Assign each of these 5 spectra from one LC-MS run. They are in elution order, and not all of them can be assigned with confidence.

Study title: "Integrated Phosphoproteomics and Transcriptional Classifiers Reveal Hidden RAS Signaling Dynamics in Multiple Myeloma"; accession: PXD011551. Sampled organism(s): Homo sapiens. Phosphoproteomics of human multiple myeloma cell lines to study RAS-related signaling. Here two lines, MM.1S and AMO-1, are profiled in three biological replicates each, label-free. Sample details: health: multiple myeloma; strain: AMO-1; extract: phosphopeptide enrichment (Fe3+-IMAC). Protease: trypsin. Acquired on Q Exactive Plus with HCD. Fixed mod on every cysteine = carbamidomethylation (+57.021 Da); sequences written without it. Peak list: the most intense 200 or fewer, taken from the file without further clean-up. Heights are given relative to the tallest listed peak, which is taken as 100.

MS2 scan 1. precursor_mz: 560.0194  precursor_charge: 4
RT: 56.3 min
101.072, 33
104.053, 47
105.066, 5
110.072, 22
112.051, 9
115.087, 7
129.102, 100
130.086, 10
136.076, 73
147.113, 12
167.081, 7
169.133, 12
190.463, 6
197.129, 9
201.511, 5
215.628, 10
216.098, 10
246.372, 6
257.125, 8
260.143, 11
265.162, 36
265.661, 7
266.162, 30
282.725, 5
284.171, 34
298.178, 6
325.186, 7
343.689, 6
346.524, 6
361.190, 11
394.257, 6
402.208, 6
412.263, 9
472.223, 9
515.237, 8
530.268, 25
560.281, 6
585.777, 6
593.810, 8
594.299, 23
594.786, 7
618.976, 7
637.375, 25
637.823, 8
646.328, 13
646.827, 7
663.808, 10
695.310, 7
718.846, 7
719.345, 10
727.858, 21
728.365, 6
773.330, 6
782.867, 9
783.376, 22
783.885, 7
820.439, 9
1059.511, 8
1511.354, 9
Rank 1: MKTPVQYSQQQNS[Phospho]PQKHK
How sure: 0.95
Lower-ranked matches: nothing close
Chemical formula: C92H150N29O32PS | Theoretical neutral mass: 2236.0460 Da | Order taken from the database: M1-K2, P4-Y7, S8-S13, P14-Q15
Fragment annotation:
ion	m/z
y1+	147.113
y2+	284.171
y3+	412.263
y5+	637.375
y11++	695.310
b2+	260.143
b3+	361.190
y1-H2O+	129.102
y1-NH3+	130.086
y2-H2O+	266.162
y3-H2O+	394.257
y7-H3PO4+	820.439
y11-H3PO4++	646.328
y12-H3PO4++	727.858
internal TPV	298.178
internal PVQ	325.186
Imm-Q	101.072
Imm-M	104.053
Imm-H	110.072
Imm-Y	136.076
y11-H3PO4++ iso1	646.827
y12-H3PO4++ iso1	728.365

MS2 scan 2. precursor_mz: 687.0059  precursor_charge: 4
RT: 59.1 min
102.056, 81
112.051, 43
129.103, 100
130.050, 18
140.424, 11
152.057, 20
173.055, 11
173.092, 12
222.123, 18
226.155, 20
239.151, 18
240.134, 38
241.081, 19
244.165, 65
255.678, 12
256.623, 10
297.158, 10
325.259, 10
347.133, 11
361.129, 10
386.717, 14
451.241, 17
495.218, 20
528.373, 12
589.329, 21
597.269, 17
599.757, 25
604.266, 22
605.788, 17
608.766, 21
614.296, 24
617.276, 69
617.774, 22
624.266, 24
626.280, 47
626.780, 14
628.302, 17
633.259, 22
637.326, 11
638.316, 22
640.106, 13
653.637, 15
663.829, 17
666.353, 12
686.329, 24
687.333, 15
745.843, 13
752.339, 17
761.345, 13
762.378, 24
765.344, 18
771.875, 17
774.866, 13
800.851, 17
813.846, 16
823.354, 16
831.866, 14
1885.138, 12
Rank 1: no confident match

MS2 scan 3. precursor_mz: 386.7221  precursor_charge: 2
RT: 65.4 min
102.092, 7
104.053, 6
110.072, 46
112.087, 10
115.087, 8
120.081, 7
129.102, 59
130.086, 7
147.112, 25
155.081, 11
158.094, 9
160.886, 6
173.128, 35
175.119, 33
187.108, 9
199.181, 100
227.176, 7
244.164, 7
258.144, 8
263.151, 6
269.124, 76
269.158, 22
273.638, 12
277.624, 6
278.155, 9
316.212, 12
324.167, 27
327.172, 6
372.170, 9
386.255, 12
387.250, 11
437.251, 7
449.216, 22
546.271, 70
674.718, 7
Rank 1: ILPGNMK
How sure: 0.75
Lower-ranked matches: another sequence or form, 0.25
Fragment annotation:
ion	m/z
y1+	147.112
y2+	278.155
y4+	449.216
y5+	546.271
y5++	273.638
b2+	227.176
y1-H2O+	129.102
y1-NH3+	130.086
a2+	199.181
internal PGN	269.124
Imm-M	104.053

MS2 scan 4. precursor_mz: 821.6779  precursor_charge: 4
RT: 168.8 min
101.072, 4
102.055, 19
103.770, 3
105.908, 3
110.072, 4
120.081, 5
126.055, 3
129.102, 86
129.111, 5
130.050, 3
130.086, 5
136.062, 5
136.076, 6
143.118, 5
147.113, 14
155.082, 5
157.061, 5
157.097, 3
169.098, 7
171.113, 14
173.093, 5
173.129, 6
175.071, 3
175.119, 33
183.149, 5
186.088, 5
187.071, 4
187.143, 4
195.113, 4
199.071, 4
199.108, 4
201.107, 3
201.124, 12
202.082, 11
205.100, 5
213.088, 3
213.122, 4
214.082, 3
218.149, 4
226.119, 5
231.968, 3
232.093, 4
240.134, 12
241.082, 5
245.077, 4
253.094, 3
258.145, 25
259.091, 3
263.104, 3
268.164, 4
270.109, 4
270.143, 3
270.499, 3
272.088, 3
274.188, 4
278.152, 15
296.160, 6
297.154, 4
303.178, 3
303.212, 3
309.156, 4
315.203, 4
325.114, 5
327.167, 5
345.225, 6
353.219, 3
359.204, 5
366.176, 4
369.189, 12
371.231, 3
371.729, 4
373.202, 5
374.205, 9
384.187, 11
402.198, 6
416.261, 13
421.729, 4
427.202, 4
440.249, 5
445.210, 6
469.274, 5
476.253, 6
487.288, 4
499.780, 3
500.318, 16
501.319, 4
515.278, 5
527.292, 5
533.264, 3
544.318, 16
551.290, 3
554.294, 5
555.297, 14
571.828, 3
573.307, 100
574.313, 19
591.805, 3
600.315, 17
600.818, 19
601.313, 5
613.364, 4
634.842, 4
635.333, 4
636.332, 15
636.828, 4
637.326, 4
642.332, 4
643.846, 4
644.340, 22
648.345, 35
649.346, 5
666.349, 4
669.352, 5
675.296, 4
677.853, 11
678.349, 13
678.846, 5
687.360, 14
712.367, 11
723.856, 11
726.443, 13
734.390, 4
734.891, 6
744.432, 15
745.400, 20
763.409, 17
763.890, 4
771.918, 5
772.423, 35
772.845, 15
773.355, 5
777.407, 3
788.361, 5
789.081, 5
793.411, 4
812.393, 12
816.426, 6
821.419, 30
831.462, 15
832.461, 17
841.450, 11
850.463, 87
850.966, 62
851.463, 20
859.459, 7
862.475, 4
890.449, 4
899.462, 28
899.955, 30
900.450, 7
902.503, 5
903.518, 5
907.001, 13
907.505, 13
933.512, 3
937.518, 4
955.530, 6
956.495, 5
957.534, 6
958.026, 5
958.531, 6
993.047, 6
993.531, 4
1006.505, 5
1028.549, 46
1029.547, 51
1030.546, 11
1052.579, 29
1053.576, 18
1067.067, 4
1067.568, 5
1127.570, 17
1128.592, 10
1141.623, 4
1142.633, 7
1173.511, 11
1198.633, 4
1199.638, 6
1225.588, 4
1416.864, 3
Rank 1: none found

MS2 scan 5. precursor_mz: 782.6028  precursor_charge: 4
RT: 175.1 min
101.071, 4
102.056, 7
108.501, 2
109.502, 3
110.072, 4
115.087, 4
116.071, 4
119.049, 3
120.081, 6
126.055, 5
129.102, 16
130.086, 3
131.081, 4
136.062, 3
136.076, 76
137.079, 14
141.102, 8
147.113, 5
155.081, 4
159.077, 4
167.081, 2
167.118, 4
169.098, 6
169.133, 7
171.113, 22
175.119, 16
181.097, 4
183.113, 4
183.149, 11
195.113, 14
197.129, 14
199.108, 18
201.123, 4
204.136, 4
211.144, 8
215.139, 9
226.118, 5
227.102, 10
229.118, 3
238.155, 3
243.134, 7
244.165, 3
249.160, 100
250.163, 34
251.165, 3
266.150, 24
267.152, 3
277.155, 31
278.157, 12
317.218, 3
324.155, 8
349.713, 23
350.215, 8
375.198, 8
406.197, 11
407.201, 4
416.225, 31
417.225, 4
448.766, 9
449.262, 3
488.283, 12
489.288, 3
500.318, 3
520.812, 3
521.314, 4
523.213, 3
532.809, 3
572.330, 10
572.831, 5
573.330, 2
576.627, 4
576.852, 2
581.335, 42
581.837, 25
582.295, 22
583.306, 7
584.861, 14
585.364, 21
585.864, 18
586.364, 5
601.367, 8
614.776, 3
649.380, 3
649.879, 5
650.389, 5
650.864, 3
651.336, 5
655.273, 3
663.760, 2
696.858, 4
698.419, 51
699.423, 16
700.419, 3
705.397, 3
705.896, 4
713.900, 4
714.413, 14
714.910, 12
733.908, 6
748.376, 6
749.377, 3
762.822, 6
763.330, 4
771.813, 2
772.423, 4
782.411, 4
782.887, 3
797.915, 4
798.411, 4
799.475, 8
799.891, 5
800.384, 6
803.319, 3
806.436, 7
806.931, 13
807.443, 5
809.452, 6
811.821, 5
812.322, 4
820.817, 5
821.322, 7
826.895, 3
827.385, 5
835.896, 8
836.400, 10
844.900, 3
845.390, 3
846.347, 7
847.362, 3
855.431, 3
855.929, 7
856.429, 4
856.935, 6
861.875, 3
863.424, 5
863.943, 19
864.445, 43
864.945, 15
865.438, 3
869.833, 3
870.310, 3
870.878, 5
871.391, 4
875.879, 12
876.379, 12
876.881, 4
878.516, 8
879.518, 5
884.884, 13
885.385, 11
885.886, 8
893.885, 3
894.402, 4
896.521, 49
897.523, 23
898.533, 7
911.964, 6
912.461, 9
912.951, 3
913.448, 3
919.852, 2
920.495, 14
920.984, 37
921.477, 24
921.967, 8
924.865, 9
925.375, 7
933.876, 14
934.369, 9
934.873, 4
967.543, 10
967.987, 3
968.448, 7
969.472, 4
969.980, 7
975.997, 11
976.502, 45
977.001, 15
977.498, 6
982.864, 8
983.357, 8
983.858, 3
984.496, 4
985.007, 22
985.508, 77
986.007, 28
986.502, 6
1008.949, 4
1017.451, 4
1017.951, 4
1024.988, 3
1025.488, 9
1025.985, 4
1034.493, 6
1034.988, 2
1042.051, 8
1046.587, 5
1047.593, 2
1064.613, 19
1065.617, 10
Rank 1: none found